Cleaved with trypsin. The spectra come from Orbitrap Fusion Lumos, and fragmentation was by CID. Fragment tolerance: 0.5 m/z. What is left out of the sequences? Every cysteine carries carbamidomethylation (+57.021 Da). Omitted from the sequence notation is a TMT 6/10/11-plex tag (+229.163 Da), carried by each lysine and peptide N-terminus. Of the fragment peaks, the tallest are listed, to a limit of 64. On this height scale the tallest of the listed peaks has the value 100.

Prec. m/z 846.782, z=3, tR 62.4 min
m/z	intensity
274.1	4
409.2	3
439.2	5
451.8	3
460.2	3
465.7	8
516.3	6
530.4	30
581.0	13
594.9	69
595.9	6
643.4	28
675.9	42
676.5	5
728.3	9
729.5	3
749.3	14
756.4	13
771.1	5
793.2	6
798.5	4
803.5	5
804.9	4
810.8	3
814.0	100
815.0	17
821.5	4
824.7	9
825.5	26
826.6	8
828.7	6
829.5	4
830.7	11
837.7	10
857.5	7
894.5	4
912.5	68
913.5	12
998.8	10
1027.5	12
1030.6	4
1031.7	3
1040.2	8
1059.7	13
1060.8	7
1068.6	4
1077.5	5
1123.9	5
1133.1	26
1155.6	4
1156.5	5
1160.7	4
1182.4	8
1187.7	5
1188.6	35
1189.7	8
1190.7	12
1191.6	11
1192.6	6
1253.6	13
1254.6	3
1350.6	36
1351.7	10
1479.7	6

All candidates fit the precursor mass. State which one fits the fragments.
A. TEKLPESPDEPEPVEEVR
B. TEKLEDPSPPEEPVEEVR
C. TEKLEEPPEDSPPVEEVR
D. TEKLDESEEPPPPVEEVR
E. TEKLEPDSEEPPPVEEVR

TEKLEEPPEDSPPVEEVR, option C. Matched b and y ions stand at 15 for A, 14 for B, 26 for C, 12 for D and 16 for E.

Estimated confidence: confident
Peak assignments:
274.1 y2 +VR
728.3 y6
825.5 y7 +P
912.5 y8 +S
1027.5 y9 +D
1156.5 y10 +E
1253.6 y11 +P
1350.6 y12 +P
675.9 y12++
1479.7 y13 +E
1040.2 y16++ +KLE
460.2 b2 +TE
409.2 b3++ +K
530.4 b5++ +LE
1188.6 b6 +E
594.9 b6++
643.4 b7++ +P
756.4 b9++ +PE
814.0 b10++ +D
857.5 b11++ +S
1068.6 b15++
1133.1 b16++ +E
894.5 y8-H2O
1160.7 a6
1059.7 b5 or b15-H2O++
729.5 y6 isotope
826.6 y7 isotope
913.5 y8 isotope
1189.7 b6 isotope
1254.6 y11 isotope
1351.7 y12 isotope